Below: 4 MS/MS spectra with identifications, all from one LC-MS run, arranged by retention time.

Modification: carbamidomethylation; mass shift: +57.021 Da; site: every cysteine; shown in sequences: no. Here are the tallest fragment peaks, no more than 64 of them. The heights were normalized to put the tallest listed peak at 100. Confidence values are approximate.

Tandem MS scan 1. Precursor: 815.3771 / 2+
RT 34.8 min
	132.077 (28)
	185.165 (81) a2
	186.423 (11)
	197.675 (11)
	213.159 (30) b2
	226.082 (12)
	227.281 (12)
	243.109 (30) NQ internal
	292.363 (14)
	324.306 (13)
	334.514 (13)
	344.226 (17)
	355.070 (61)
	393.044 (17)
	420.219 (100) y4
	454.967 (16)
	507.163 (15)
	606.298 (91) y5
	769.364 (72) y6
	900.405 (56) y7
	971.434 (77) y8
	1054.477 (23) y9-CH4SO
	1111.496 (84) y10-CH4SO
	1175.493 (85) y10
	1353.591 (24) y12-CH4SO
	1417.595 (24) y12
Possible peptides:
#1 VINQGM[Oxidation]AMYWGTSR, 0.99
Elemental formula: C70H108N20O21S2

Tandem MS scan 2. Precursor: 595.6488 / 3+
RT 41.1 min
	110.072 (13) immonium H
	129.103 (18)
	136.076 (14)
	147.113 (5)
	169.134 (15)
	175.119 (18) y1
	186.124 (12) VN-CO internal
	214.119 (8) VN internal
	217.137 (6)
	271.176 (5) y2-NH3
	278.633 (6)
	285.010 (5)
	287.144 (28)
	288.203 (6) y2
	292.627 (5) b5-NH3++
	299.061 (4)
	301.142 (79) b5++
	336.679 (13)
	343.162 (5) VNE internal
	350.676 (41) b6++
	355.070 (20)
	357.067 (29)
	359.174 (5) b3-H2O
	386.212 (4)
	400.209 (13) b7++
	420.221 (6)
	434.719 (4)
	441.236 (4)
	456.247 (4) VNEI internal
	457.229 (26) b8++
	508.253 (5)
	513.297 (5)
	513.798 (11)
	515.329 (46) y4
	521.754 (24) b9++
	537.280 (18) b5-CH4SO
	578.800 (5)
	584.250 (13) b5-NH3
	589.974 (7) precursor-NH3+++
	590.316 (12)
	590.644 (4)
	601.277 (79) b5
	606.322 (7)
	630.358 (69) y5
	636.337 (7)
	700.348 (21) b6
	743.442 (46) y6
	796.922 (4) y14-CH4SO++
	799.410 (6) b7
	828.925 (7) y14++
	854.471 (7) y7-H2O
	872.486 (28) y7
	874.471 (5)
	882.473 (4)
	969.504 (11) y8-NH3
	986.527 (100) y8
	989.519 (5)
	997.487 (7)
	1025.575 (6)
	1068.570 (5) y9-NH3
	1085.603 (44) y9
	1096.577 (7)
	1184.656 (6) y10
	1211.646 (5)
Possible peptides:
#1 KM[Oxidation]TSHVVNEIDNILR, 0.99
Elemental formula: C75H129N23O25S

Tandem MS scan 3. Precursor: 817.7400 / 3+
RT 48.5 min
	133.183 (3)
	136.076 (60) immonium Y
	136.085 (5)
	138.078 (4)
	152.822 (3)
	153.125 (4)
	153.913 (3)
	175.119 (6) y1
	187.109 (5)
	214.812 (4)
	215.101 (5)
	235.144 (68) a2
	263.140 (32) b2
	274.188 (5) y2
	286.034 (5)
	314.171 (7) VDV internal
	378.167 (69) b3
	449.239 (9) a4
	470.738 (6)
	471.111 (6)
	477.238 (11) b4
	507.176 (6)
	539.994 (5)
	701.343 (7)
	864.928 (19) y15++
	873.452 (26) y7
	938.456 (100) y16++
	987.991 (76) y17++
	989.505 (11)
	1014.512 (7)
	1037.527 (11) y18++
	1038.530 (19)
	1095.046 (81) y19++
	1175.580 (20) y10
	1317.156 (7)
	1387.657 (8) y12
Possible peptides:
#1 YVDVVFANRPDSNTPMEEIVR, 0.99
Elemental formula: C107H167N29O35S

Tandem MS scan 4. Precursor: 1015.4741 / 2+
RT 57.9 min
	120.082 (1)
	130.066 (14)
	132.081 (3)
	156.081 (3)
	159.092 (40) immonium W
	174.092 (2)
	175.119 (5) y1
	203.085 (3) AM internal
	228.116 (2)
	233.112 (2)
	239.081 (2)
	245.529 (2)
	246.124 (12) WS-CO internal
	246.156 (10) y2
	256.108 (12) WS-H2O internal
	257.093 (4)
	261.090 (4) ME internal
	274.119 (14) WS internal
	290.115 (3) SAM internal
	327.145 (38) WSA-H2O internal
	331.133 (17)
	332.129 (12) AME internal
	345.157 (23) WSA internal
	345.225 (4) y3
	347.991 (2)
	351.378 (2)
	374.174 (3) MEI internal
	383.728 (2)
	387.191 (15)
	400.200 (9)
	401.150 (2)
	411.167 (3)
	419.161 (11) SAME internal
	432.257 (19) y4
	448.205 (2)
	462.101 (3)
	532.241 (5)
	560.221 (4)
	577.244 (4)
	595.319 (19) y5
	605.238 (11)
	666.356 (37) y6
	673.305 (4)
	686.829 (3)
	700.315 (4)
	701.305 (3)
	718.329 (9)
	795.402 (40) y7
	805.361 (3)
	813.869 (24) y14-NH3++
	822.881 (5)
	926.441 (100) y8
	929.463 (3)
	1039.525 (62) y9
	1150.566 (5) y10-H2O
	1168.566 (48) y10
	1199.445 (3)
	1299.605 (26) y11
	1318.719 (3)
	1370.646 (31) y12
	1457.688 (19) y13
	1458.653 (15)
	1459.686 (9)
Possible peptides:
#1 [Acetyl]-TSRWSAMEIMEAYSVAR, 0.99
Elemental formula: C87H136N24O28S2

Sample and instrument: Species: Homo sapiens. Fragmentation was done with HCD.